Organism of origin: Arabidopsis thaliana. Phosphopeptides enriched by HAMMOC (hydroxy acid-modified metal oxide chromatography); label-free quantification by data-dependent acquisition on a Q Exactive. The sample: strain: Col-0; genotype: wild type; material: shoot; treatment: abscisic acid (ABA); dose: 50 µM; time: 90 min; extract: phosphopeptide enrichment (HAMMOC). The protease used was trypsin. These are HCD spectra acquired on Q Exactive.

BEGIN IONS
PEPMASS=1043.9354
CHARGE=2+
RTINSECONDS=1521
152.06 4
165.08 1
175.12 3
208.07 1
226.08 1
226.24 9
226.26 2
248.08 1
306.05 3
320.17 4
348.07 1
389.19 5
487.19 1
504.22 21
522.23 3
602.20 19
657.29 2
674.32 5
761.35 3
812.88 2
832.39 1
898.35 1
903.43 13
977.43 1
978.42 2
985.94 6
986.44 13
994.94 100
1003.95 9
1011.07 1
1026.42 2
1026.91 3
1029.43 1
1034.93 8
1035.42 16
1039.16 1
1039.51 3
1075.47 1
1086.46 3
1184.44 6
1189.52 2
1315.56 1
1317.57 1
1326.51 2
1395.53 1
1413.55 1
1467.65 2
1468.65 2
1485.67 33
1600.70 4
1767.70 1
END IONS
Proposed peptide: RYS(ph)DPAQNGDAASPGSGSNR
Confidence: very high
Modifications: phosphorylation on S3 | Chemical formula: C79H124N29O36P | Theoretical neutral mass: 2085.8501 Da | Explained intensity: 78% | Cleavages seen: 11 of 19 | Neutral mass: 2085.856 Da | Order not shown by the fragments: R1-Y2, P5-A6, G9-D10, P14-N19
Peak annotations:
y1+: 175.12
y7+: 674.32
y8+: 761.35
y9+: 832.39
y10+: 903.43
y12+: 1075.47
y13+: 1189.52
y14+: 1317.57
y16+: 1485.67
y17+: 1600.70
y18+: 1767.70
b2+: 320.17
b4+: 602.20
b7+: 898.35
b10+: 1184.44
b12+: 1326.51
b13+: 1413.55
y7-NH3+: 657.29
y16-H2O+: 1467.65
y16-NH3+: 1468.65
b3-H3PO4+: 389.19
b4-H3PO4+: 504.22
b10-H3PO4+: 1086.46
b13-H3PO4+: 1315.56
b13-H2O+: 1395.53
precursor-H3PO4++: 994.94
precursor-H2O++: 1034.93
precursor-NH3++: 1035.42